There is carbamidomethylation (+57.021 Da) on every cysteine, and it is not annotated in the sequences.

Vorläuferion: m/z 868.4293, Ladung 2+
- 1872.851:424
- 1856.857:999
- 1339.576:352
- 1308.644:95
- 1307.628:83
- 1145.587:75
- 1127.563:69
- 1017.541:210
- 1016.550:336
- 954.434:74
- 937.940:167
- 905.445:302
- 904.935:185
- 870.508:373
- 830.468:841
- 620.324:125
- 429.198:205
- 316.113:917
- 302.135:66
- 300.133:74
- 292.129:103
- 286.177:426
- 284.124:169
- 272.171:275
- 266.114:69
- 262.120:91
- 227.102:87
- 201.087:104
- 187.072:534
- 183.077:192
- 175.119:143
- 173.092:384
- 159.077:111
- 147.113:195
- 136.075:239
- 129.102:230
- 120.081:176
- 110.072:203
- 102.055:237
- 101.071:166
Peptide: DAELYQWPIKESEK - confident
Mods: none; Formula: C79H118N18O26; Precursor error: -1.4 ppm; Cleavages seen: 7 of 13; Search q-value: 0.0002
Peak assignments: {"316.113": "b3", "830.468": "y7", "187.072": "b2", "1016.550": "y8", "136.075": "immonium Y", "102.055": "immonium E", "129.102": "y1-H2O", "429.198": "b4", "147.113": "y1", "101.071": "immonium Q", "620.324": "y5", "159.077": "a2", "1127.563": "y9-NH3"}

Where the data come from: The material is from Trypanosoma brucei. Sample conditions: material: cells; time: bloodstream form. Proteins were proteolysed with trypsin. The instrument was Q Exactive. Fragments with a clear isotope pattern were recalculated as singly charged ions.